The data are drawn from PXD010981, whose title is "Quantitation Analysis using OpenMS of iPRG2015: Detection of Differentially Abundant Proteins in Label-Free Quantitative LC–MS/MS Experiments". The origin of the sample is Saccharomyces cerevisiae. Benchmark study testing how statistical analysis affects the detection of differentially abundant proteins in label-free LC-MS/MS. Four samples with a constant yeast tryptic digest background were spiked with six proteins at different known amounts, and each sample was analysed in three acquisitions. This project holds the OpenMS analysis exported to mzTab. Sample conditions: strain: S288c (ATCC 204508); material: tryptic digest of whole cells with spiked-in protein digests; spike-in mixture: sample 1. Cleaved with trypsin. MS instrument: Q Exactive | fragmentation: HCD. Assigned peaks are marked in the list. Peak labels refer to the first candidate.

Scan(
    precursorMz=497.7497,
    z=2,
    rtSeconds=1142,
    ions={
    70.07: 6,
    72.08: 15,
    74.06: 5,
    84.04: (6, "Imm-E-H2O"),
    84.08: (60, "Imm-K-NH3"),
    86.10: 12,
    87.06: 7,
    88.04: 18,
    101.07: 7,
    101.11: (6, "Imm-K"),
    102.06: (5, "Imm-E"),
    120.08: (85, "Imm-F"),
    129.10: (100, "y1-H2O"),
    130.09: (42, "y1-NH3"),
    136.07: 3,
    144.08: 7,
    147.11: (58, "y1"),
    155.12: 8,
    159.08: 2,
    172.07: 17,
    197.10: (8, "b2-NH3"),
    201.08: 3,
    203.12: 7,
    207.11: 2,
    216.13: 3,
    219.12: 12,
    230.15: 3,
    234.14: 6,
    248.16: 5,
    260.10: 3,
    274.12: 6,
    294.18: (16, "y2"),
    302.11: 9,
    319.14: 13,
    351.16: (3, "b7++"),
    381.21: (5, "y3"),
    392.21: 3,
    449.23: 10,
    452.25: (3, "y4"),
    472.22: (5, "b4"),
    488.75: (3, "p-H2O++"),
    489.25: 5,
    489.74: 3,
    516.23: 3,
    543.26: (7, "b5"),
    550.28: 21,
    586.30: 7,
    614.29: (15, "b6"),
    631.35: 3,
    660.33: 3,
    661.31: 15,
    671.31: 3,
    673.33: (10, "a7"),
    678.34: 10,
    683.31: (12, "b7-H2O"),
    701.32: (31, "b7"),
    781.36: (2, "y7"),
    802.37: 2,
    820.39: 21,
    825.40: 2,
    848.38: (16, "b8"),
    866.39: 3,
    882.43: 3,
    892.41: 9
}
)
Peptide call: GREEAASFK (prob. 99%)
Monoisotopic mass: 993.4880 Da | Error: -3.1 ppm | Matched intensity: 62% | Cleavages seen: 6 of 8 | Species: Saccharomyces cerevisiae | Measured neutral mass: 993.485 Da | Residues the ladder does not order: G1-R2
Another precursor seems to contribute: NGFQTGSASK, 2+, precursor 498.74. Ions: 172.07 is b2, 234.14 is y2, 319.14 is b3, 392.21 is y4, 449.23 is y5, 550.28 is y6, 678.34 is y7, 825.40 is y8, 882.43 is y9